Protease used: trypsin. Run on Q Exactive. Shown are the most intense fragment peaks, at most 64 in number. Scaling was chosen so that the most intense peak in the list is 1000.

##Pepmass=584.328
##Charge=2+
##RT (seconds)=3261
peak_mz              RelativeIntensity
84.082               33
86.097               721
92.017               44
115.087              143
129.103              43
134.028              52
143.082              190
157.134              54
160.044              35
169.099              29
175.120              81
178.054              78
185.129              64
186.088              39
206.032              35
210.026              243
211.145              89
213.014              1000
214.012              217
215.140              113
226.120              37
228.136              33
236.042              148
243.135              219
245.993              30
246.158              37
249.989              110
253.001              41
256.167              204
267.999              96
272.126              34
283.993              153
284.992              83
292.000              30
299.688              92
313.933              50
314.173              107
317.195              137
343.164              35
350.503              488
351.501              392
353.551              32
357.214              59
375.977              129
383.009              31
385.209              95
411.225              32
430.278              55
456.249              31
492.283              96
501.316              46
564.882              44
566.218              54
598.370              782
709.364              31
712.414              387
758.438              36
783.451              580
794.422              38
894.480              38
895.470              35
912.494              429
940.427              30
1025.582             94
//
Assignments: 598.370 -> y6 | 86.097 -> immonium L/I | 783.451 -> y8 | 912.494 -> y9 | 712.414 -> y7 | 243.135 -> int. LE | 256.167 -> b3 | 143.082 -> b2 | 115.087 -> a2 | 317.195 -> y3 | 215.140 -> int. LE-CO | 314.173 -> int. ALE | 385.209 -> b4 | 1025.582 -> y10 | 299.688 -> y6(2+) | 175.120 -> y1 | 185.129 -> int. AL | 357.214 -> a4 | 430.278 -> y4 | 157.134 -> int. AL-CO | 501.316 -> y5 | 186.088 -> int. AN | 894.480 -> y9-H2O | 246.158 -> y2 | 895.470 -> y9-NH3 | 456.249 -> b5 | 169.099 -> int. PA
Assignment: AALEANPAIAAR
Conf.: confident
Modified residues: none
Formula: C50H86N16O16
Backbone bonds with an ion: 10 of 11
Neutral mass: 1166.641 Da
Order not shown by the fragments: none